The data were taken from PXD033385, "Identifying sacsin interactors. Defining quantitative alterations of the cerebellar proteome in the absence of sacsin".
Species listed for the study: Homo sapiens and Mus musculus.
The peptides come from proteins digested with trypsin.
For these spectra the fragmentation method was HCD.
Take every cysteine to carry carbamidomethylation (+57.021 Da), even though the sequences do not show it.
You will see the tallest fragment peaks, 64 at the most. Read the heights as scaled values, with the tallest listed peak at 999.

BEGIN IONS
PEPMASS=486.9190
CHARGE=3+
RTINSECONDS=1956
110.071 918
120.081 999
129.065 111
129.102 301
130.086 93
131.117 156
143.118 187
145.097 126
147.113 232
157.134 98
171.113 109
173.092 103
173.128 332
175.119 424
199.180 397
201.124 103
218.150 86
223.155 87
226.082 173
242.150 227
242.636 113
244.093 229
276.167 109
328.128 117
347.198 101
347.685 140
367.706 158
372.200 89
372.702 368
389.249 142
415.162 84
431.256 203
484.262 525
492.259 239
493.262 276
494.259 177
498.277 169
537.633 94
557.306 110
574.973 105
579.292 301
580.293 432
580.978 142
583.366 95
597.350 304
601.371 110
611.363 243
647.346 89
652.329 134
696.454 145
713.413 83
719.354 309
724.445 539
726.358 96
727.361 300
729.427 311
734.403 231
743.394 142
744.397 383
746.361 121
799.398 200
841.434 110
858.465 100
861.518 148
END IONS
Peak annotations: 129.10 = y1-H2O, 130.09 = y1-NH3, 147.11 = y1, 157.13 = a2, 242.15 = b3, 719.35 = y7
Suggested sequence: LAGEGQAIDGAELSK
Certainty: toss-up